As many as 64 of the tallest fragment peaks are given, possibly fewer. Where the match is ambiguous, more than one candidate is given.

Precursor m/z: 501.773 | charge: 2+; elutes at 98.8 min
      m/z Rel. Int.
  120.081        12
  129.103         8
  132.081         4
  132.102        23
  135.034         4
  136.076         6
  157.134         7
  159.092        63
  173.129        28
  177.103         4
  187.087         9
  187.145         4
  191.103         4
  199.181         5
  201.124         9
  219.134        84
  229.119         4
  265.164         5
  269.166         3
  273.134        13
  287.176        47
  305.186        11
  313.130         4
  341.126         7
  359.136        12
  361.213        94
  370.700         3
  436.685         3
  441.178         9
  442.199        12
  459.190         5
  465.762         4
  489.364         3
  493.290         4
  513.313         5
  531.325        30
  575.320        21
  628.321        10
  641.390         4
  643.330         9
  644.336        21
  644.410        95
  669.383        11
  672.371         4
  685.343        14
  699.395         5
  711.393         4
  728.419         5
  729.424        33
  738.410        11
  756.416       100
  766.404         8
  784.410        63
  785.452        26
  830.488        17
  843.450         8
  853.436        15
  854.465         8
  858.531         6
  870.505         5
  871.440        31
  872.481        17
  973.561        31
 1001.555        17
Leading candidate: DGWLRGVSL (99%)
PTMs: none
Formula: C45H71N13O13
Monoisotopic mass: 1001.5294 Da
Backbone bonds with an ion: 7 of 8
Protein: E3 ubiquitin-protein ligase SH3RF2 (SH3RF2, Q8TEC5)
Protein positions: 415-423
Organism: Homo sapiens
Precursor neutral mass: 1001.531 Da
Order not fixed by the main ion series: D1-G2
Peak labels: 132.10: y1 | 159.09: immonium W | 201.12: y2-H2O | 219.13: y2 | 341.13: b3-H2O | 359.14: b3 | 513.31: y5-H2O | 531.33: y5 | 628.32: b5 | 644.41: y6 | 685.34: b6 | 756.42: a7 | 766.40: b7-H2O | 784.41: b7 | 830.49: y7 | 843.45: a8 | 853.44: b8-H2O | 871.44: b8

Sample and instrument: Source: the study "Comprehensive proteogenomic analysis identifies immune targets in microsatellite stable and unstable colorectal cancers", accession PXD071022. Origin (species): Homo sapiens. Conditions of this sample: material: primary tumor tissue (colon); clinical group: colorectal adenocarcinoma; extract: HLA class I peptides (W6/32 immunoprecipitation). No protease step here; the peptides were measured undigested. Instrument for these spectra: Orbitrap Ascend.